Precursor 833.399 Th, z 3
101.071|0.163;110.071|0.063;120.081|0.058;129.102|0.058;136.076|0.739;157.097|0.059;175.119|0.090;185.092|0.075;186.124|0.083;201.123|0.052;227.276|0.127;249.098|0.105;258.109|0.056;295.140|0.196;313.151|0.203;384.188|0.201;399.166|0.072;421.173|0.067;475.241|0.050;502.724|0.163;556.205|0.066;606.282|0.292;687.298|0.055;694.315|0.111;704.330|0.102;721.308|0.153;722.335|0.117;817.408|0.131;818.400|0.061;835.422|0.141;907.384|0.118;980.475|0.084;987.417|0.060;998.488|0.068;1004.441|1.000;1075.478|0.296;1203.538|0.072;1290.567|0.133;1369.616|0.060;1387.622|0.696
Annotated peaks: 175.119 (y_1+ +R), 475.241 (y_3+ +WN), 606.282 (y_4+ +M), 721.308 (y_5+ +D), 907.384 (y_6+ +W), 1004.441 (y_7+ +P), 502.724 (y_7++), 1075.478 (y_8+ +A), 1203.538 (y_9+ +Q), 1290.567 (y_10+ +S), 1387.622 (y_11+ +P), 694.315 (y_11++), 258.109 (b_2+ +QE), 421.173 (b_3+ +Y), 722.335 (b_6+ +TSL), 835.422 (b_7+ +L), 998.488 (b_8+ +Y), 987.417 (y_7-NH3+), 1369.616 (y_11-H2O+), 704.330 (b_6-H2O+), 817.408 (b_7-H2O+), 818.400 (b_7-NH3+), 980.475 (b_8-H2O+), 101.071 (a_1+), 157.097 (int(PS-CO)), 185.092 (int(PS)), 201.123 (int(SL)), 295.140 (int(PSQ-H2O)), 313.151 (int(PSQ)), 384.188 (int(PSQA)), 399.166 (int(PWD)), 136.076 (Y immonium)
Possible peptides:
#1 QEYTSLLYIPSQAPWDMWNR | 99%
Elemental formula: C115H164N28O33S
Bond coverage: 15 of 19
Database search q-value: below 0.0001
Observed mass: 2497.175 Da

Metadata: Digestion protease: trypsin. Fragmentation type: HCD.